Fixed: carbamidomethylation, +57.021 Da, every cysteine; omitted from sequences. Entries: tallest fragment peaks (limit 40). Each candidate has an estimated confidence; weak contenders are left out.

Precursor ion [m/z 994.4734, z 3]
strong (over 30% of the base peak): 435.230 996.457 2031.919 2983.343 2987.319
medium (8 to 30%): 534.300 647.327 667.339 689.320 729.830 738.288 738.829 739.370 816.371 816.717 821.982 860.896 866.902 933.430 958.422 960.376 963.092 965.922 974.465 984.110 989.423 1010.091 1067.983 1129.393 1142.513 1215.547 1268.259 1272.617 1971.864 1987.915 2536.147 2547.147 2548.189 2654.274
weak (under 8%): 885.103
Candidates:
1) DYGNEAVHVLYGTGVDGGNITNSNVPYR | 60%
2) something else | 40%
Assignments: {"435.230": "y(3)", "534.300": "y(4)", "729.830": "b(14)-18^2", "738.829": "b(14)^2", "933.430": "y(8)-17", "1215.547": "b(24)-18^2", "2031.919": "b(20)", "2547.147": "b(25)"}

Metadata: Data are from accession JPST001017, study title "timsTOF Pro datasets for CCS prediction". Sample species: Escherichia coli. Sample details: run type: fraction series; extract: tryptic digest, SCX StageTip fractionation; fraction: SCX fraction 1. The sample was digested using trypsin. MS/MS acquired on timsTOF Pro.